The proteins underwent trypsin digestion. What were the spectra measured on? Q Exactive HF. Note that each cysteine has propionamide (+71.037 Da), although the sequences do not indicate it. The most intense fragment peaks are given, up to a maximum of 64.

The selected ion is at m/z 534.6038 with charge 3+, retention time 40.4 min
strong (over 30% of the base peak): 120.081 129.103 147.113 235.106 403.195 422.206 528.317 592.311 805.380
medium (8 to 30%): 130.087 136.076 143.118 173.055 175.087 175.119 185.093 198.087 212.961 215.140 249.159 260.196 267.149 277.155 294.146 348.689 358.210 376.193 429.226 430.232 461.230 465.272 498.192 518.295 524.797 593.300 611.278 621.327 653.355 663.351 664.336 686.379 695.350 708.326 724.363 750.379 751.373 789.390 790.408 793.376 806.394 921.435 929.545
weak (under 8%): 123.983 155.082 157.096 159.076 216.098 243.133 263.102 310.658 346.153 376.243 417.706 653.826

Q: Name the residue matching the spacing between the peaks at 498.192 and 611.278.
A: Observed 113.086, residue mass 113.084, matched to leucine or isoleucine (L/I).

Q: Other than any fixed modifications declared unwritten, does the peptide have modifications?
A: Yes. On the peptide: oxidation on M15.

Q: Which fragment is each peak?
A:
y6 592.311
y1 147.113
y6-CH4SO 528.317
y1-H2O 129.103
y4 422.206
y4-CH4SO 358.210
b6 611.278
b7 724.363
y1-NH3 130.087
y8 750.379
y2 294.146
y8-CH4SO 686.379
b9-H2O 921.435
b5 498.192
internal SAG-H2O 198.087
b2 173.055
y7 663.351
internal SAG 216.098
b8-H2O²⁺ 417.706

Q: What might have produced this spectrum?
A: {"DGTSHLIQSAGLGAM[Oxidation]K": "99%"}